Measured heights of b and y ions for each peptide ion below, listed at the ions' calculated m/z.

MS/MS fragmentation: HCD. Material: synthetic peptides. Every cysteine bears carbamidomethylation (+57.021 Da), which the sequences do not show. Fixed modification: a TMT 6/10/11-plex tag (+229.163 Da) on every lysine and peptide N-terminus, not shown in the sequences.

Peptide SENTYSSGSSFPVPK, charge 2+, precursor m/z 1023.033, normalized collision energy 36
    317.202 = 6 b1
    376.276 = 6 y1
    446.245 = 7 b2
    473.328 = 100 y2
    560.288 = 7 b3
    572.397 = 2 y3
    661.335 = 9 b4
    669.450 = 18 y4
    816.518 = 3 y5
    824.399 = 9 b5
    903.550 = 1 y6
    911.431 = 5 b6
    998.463 = 3 b7
    1047.604 = 1 y8
    1055.484 = 3 b8
    1134.636 = 1 y9
    1142.516 = 3 b9
    1221.668 = 2 y10
    1229.548 = 6 b10
    1376.617 = 6 b11
    1572.738 = 2 b13

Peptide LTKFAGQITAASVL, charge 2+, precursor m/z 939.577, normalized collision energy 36
    132.102 = 1 y1
    231.170 = 7 y2
    343.254 = 11 b1
    444.302 = 4 b2
    602.876 = 100 b7^2+
    659.418 = 56 b8^2+
    709.942 = 71 b9^2+
    745.461 = 49 b10^2+
    780.979 = 33 b11^2+
    801.560 = 5 b3
    824.495 = 13 b12^2+
    948.628 = 4 b4
    1019.665 = 4 b5
    1076.687 = 3 b6
    1204.745 = 8 b7
    1317.829 = 3 b8
    1418.877 = 1 b9
    1489.914 = 1 b10

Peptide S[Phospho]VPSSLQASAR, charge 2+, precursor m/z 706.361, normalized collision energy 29
    175.119 = 27 y1
    246.156 = 5 y2
    333.188 = 3 y3
    397.169 = 40 b1
    404.225 = 8 y4
    458.746 = 5 y9^2+
    496.237 = 10 b2
    532.284 = 4 y5
    645.368 = 5 y6
    732.400 = 5 y7
    819.432 = 2 y8
    880.438 = 4 b6
    916.485 = 100 y9
    1008.496 = 5 b7
    1015.553 = 32 y10

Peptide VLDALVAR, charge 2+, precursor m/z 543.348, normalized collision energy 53
    175.119 = 59 y1
    246.156 = 11 y2
    329.239 = 21 b1
    345.224 = 4 y3
    442.323 = 10 b2
    458.309 = 2 y4
    529.346 = 26 y5
    557.350 = 100 b3
    628.387 = 36 b4
    644.373 = 2 y6
    741.471 = 6 b5
    757.457 = 2 y7